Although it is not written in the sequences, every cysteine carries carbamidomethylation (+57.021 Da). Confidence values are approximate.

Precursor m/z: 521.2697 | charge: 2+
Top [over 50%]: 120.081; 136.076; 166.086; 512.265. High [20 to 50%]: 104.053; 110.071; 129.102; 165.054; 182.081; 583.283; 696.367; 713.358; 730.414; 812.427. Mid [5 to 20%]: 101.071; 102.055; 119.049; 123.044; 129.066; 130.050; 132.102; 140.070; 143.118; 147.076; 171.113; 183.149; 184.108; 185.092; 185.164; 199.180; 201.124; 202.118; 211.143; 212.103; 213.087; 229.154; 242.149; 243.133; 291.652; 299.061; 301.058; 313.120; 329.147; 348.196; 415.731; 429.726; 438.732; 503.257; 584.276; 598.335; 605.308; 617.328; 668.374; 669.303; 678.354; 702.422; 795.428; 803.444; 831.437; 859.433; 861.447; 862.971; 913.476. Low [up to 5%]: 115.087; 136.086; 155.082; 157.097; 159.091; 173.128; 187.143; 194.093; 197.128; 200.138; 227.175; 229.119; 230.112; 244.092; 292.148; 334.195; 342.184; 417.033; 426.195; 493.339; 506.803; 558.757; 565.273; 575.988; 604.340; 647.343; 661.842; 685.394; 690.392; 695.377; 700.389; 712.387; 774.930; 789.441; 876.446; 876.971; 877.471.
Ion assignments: Imm-Y = 136.076 | Imm-F = 120.081 | parent-H2O^2 = 512.265 | y1 = 166.086 | y6 = 812.427 | b5-NH3 = 583.283 | b6-NH3 = 696.367 | y5 = 713.358 | b7-NH3 = 859.433 | b2-H2O = 212.103 | y4 = 598.335 | b7-H2O^2 = 429.726 | a1 = 101.071 | y7 = 913.476 | b7^2 = 438.732 | y2 = 329.147 | b6-H2O^2 = 348.196 | b5-H2O^2 = 291.652 | a2 = 202.118 | b2-NH3 = 213.087 | int(TV) = 201.124 | b5-NH3^2 = 292.148 | b2 = 230.112 | b4-H2O = 426.195 | b7 = 876.446 | b6-H2O = 695.377 | int(TV-CO) = 173.128
Best candidate: QTVDRLYF
Probability correct: 99%
Chemical formula: C48H72N12O14
Monoisotopic mass: 1040.5291 Da
Precursor error: -4.1 ppm
Backbone bonds with an ion: 6 of 7
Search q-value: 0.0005
Protein: Protein kinase C alpha type (PRKCA, P17252)
Residues: 408-415
Taxon: Homo sapiens
Precursor neutral mass: 1040.525 Da
Order not fixed by the main ion series: R5-L6

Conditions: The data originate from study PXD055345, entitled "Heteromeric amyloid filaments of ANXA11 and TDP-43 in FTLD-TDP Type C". Sample from Homo sapiens. Conditions of this sample: material: prefrontal cortex, sarkosyl-insoluble filament extract; clinical group: FTLD-TDP type C; extract: sarkosyl-insoluble, chymotrypsin digest; fraction: 2. The digestion used chymotrypsin. For these measurements the instrument was Q Exactive Plus and fragmentation was done by HCD.